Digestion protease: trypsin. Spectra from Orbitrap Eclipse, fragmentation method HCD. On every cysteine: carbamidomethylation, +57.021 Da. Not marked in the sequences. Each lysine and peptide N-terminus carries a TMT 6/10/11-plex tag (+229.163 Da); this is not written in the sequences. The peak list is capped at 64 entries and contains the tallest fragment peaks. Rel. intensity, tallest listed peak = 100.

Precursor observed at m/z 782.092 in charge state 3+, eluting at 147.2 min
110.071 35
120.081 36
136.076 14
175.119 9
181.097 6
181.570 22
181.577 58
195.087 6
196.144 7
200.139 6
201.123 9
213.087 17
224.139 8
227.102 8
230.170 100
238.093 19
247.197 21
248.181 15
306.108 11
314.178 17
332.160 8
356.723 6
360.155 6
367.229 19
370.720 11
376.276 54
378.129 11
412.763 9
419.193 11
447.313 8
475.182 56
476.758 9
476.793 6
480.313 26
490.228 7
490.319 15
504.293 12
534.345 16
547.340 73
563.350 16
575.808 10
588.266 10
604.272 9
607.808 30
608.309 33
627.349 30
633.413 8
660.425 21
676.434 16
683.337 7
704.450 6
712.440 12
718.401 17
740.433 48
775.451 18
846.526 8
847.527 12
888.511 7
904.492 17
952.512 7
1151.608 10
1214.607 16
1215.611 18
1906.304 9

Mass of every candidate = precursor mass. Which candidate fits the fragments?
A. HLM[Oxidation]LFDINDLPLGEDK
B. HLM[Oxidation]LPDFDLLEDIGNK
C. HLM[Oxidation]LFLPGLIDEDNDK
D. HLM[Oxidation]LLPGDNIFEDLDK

B, which is HLM[Oxidation]LPDFDLLEDIGNK. The b and y ions that match come to 7 for A, 16 for B, 7 for C and 8 for D.

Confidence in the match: very high, 99%
Interpreted peaks: immonium H = 110.07 | immonium F = 120.08 | internal PD = 213.09 | tag ion = 230.17 | b3++ = 314.18 | internal PDF = 360.16 | b1 = 367.23 | b4++ = 370.72 | y1 = 376.28 | internal DFD = 378.13 | internal PDFD = 475.18 | b6++ = 476.76 | b2 = 480.31 | y2 = 490.32 | y3 = 547.34 | b3-CH4SO = 563.35 | internal PDFDL = 588.27 | b8++ = 607.81 | b8++ isotope = 608.31 | b3 = 627.35 | y4 = 660.43 | b4-CH4SO = 676.43 | a4 = 712.44 | b4 = 740.43 | y5 = 775.45 | b6-CH4SO = 888.51 | y6 = 904.49 | b6 = 952.51 | b8 = 1214.61 | b8 isotope = 1215.61